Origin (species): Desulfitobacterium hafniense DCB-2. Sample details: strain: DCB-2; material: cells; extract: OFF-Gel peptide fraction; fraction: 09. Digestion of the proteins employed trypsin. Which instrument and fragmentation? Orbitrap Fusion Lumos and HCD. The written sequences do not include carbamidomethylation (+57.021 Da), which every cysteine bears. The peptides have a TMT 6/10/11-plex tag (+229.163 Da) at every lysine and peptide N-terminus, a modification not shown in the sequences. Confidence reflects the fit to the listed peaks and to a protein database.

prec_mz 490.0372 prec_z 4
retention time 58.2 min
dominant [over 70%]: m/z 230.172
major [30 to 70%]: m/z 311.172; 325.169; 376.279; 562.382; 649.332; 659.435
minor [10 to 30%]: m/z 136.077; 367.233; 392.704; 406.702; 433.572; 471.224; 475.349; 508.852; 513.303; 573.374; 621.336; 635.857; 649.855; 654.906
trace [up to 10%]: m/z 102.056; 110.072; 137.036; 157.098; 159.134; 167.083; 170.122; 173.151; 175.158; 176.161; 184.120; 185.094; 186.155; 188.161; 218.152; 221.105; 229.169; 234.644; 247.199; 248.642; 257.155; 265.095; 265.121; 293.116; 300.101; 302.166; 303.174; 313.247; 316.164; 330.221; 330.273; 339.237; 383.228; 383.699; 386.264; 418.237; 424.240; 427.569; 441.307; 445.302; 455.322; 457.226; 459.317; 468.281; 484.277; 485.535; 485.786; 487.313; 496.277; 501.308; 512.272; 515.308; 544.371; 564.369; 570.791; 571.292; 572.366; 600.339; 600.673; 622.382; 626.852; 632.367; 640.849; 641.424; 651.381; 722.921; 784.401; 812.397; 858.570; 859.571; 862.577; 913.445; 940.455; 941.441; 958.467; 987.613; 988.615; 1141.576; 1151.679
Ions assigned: 230.17 (intact tag); 659.44 (y4+); 325.17 (b3++); 562.38 (y3+); 376.28 (y1+); 649.33 (b3+); 136.08 (Imm-Y); 475.35 (y2+); 508.85 (y5++); 367.23 (b1+); 573.37 (y6++); 649.86 (b6++); 471.22 (b5++); 654.91 (y7++); 433.57 (b6+++); 621.34 (a3+); 406.70 (b4++); 487.31 (internal EK); 941.44 (b5+); 496.28 (b2+); 110.07 (Imm-H); 330.22 (y4++); 784.40 (a4+); 339.24 (a1+); 812.40 (b4+); 564.37 (y6-H2O++); 102.06 (Imm-E); 157.10 (internal PS-CO); 185.09 (internal PS); 641.42 (y4-H2O+); 913.45 (a5+); 184.12 (b1++); 248.64 (b2++); 316.16 (b3-H2O++); 544.37 (y3-H2O+); 167.08 (internal PS-H2O); 293.12 (internal YE); 265.12 (internal YE-CO); 722.92 (y8-NH3++); 459.32 (internal EK-CO); 485.79 (p-NH3++++); 485.54 (p-H2O++++); 640.85 (b6-H2O++); 455.32 (internal KP); 468.28 (a2+)
Peptide candidates:
#1 HEH(+15.99)YEKPSVK (85%)
Intensity explained: 71%
Protein: Small ribosomal subunit protein bS21 (rpsU, B8FUM7)
Species: Desulfitobacterium hafniense
Neutral mass: 1956.120 Da
Residues whose order the peaks leave open: none